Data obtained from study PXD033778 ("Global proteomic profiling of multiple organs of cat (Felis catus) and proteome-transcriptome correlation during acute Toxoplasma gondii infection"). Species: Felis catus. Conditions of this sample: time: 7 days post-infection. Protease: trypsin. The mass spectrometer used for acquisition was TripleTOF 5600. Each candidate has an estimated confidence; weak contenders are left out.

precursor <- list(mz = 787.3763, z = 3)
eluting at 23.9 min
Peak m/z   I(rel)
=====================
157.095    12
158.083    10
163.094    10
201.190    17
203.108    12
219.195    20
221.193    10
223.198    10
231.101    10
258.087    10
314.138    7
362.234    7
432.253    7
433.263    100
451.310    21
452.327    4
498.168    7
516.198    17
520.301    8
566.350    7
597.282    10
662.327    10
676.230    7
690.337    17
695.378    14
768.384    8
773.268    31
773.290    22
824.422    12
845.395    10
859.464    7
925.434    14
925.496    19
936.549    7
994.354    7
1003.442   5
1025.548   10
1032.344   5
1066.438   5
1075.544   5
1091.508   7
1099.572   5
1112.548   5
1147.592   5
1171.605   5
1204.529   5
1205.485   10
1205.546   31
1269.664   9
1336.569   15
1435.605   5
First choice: [iTRAQ8plex]-QPC[Carbamidomethyl]PSESDMVTEEDK[iTRAQ8plex], 0.99
PTMs: an iTRAQ 8-plex tag on the N-terminus, carbamidomethylation on C3 and an iTRAQ 8-plex tag on K15
Theoretical neutral mass: 2359.1133 Da
Precursor error: -2.6 ppm
Cleavages seen: 9 of 14
Measured neutral mass: 2359.107 Da
What each peak is: 433.263 (b1); 451.310 (y1); 566.350 (y2); 690.337 (b3); 695.378 (y3); 824.422 (y4); 925.496 (y5); 1205.546 (b8); 1336.569 (b9)